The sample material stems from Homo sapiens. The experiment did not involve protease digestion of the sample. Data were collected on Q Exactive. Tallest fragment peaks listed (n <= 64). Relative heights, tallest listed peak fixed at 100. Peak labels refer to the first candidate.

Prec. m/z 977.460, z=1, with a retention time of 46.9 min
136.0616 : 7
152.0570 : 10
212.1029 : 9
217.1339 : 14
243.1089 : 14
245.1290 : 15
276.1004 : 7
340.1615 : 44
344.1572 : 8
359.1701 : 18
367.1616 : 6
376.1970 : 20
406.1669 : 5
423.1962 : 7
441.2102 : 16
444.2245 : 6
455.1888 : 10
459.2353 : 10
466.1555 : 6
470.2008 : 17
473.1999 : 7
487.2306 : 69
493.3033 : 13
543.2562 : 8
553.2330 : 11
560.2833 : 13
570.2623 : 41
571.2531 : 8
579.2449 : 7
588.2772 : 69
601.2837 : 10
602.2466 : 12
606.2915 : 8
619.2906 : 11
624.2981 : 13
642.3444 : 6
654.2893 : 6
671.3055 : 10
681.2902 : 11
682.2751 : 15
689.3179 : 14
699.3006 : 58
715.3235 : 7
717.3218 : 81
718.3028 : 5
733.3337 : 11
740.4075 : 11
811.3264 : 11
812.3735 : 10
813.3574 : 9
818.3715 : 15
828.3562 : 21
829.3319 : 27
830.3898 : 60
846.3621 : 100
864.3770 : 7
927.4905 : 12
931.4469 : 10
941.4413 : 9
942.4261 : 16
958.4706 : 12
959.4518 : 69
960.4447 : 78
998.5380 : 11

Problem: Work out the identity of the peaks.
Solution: y5 = 619.2906 | y6 = 733.3337 | y7 = 830.3898 | b2 = 245.1290 | b3 = 359.1701 | b4 = 487.2306 | b5 = 588.2772 | b6 = 717.3218 | b7 = 846.3621 | y5-H2O = 601.2837 | y6-H2O = 715.3235 | y7-H2O = 812.3735 | y7-NH3 = 813.3574 | b4-NH3 = 470.2008 | b5-H2O = 570.2623 | b5-NH3 = 571.2531 | b6-H2O = 699.3006 | b7-H2O = 828.3562 | b7-NH3 = 829.3319 | a2 = 217.1339 | a4 = 459.2353 | a5 = 560.2833 | a7 = 818.3715 | parent-H2O = 959.4518 | parent-NH3 = 960.4447 | PN internal = 212.1029 | NQ internal = 243.1089 | PNQ internal = 340.1615 | NQT internal = 344.1572 | PNQT internal = 441.2102 | NQTE internal = 473.1999

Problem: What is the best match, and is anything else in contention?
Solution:
  FPNQTEEL: 99%

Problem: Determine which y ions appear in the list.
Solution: y5, y6 and y7.